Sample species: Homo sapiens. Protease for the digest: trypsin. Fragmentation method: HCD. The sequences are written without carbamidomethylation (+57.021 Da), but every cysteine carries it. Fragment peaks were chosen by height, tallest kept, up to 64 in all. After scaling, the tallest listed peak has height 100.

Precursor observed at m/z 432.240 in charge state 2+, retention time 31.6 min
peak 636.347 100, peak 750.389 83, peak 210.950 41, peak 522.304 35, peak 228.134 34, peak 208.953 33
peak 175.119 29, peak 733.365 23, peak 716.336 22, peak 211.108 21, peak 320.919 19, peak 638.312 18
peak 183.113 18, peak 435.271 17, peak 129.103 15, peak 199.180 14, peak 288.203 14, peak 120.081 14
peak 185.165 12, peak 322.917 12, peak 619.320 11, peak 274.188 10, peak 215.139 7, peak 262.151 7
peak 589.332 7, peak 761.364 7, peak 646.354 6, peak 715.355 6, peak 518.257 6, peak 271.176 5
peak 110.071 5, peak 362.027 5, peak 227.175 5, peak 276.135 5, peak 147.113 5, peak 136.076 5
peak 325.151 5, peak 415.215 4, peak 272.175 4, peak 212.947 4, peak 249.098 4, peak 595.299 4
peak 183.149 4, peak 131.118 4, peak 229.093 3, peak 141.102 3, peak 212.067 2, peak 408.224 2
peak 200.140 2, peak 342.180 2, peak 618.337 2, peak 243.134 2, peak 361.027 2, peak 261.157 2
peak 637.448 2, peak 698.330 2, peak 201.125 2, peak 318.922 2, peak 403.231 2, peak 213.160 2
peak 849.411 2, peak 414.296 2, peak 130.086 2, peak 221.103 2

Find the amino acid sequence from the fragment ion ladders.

The precursor ion (m/z 432.240, charge 2+) has a neutral mass of 862.465 Da.

y ladder, read from the C-terminal end, beginning with water plus a proton (19.018):
y1 175.119: +156.101 = R
y2 288.203: +113.084 = L/I
y3 435.271: +147.068 = F
y4 522.304: +87.033 = S
y5 636.347: +114.043 = N
y6 750.389: +114.042 = N
Subtract the last y ion from the whole peptide (MH+): 113.08 = L/I

We read the b series from the N-terminus, starting from a proton (1.007):
b2 228.134: +227.127 = a gap that fits A + R, or L/I + N, or Q + V (order open)
b3 342.180: +114.046 = N

Matched peptide: INNSFLR. Calculated mass: 862.466 Da. Note that the steps do not separate L from I.

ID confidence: very strong
Peak assignments: 175.12 (y1); 288.20 (y2); 435.27 (y3); 522.30 (y4); 636.35 (y5); 750.39 (y6); 228.13 (b2); 342.18 (b3); 271.18 (y2-NH3); 618.34 (y5-H2O); 619.32 (y5-NH3); 733.37 (y6-NH3); 211.11 (b2-NH3); 325.15 (b3-NH3); 200.14 (a2); 229.09 (internal-NN); 120.08 (imm F)